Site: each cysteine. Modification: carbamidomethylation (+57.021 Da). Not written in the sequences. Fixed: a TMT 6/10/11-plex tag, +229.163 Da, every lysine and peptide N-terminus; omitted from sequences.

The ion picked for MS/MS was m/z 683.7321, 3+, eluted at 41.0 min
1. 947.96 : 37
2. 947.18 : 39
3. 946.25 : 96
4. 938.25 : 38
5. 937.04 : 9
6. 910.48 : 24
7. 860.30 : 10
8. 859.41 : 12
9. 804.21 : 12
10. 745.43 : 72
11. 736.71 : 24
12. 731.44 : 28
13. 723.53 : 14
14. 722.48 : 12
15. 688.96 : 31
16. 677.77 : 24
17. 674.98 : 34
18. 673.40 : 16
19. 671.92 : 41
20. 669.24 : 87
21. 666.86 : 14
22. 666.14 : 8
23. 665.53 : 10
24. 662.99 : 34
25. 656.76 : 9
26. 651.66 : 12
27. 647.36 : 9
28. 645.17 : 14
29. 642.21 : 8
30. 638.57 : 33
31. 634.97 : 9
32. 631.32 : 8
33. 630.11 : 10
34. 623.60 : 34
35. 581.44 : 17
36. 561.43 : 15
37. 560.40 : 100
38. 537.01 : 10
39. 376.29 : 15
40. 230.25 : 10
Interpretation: TNTEEKNTLPSK
Certainty: almost certain
PTMs: only the fixed ones; Theoretical neutral mass: 2048.1722 Da; Precursor error: +1.1 ppm; Cleavages seen: 6 of 11; Protein: Thymosin beta-15A (TMSB15A, P0CG34); Taxon: Homo sapiens; Residues whose order the peaks leave open: T1-E5, P10-S11
Identified fragments: 376.29 = y1, 560.40 = y3, 673.40 = y4, 623.60 = y7^2, 804.21 = b5, 581.44 = b6^2, 638.57 = b7^2, 688.96 = b8^2, 745.43 = b9^2, 647.36 = a4, 677.77 = p-H2O^3, 561.43 = y3+i

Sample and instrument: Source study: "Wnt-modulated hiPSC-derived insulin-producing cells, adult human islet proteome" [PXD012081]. This sample is of Homo sapiens origin. Conditions of this sample: run type: fraction series; material: hiPSC-derived pancreatic endocrine cells and adult pancreatic islets (mixed in TMT pool); extract: basic pH reversed-phase peptide fraction. Enzyme used for proteolysis: trypsin. The mass spectrometer used was Orbitrap Fusion, with CID as the fragmentation method. Fragments were measured at unit resolution, so match them within 0.5 m/z.